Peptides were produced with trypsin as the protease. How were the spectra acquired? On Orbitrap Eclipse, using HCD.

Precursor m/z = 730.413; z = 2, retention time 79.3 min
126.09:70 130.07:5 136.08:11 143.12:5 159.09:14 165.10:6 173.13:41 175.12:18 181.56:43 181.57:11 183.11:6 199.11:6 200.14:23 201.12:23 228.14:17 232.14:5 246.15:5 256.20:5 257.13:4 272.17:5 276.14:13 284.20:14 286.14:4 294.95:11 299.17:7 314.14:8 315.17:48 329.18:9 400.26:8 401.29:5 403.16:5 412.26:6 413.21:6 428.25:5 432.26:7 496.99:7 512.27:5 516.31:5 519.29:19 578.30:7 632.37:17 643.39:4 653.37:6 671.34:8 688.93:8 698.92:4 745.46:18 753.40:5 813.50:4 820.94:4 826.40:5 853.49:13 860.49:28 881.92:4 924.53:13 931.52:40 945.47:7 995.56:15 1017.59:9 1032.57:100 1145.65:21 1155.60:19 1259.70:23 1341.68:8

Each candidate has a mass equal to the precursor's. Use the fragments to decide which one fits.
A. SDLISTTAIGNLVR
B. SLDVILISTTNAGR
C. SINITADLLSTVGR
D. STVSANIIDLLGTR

C, sequence SINITADLLSTVGR. Per candidate, the matched b and y ions number 1 for A, 4 for B, 14 for C and 1 for D.

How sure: secure, 99%
Peak identities: a2 at 173.13; y1 at 175.12; b2-H2O at 183.11; IN-CO internal at 200.14; b2 at 201.12; IN internal at 228.14; y2 at 232.14; b3 at 315.17; NIT internal at 329.18; a4 at 400.26; b4 at 428.25; y4 at 432.26; b5-NH3 at 512.27; y5 at 519.29; y6 at 632.37; y7 at 745.46; y8 at 860.49; y9 at 931.52; y10 at 1032.57; y11 at 1145.65; y12 at 1259.70